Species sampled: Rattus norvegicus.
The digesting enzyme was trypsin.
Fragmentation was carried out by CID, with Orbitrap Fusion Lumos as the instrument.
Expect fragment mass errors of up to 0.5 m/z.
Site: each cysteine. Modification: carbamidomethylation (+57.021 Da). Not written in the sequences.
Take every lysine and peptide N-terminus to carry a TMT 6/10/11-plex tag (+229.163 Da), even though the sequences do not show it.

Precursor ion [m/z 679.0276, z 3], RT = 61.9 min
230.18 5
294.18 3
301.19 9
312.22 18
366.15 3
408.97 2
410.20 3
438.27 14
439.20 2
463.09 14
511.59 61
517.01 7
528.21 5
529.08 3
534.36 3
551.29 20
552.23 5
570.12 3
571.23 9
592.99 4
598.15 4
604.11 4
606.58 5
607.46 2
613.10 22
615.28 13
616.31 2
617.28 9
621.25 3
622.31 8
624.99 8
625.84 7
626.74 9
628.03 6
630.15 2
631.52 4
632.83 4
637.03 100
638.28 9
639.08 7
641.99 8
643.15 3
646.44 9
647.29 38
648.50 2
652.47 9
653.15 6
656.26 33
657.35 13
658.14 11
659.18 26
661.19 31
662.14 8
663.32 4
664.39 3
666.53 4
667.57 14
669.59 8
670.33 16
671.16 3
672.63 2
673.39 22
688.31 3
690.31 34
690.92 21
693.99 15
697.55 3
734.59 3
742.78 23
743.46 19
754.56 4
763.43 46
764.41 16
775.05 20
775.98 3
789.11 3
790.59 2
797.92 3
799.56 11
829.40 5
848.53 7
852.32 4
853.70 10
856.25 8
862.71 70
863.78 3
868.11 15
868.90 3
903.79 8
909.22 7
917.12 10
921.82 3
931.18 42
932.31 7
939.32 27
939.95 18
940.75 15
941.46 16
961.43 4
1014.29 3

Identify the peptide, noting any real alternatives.
AHLPDSKGDQSEHR
Match probability: 99%
Alternatives: none

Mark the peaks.
312.22,y2+
528.21,y4+
656.26,y5+
637.03,y9++
742.78,y11++
799.56,y12++
868.11,y13++
301.19,b1+
438.27,b2+
551.29,b3+
763.43,b5+
690.31,b9++
862.71,b12++
931.18,b13++
673.39,p-H2O+++
439.20,b2+ isotope
552.23,b3+ isotope
657.35,y5+ isotope
764.41,b5+ isotope

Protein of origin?
Glycine N-methyltransferase (Gnmt, P13255), residues 142 to 155.

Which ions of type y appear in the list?
y2, y4, y5, y9, y11, y12 and y13.

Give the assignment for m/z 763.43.
The peak at m/z 763.43 is assigned to b5+, which represents the first 5 residues (AHLPD), charge 1+.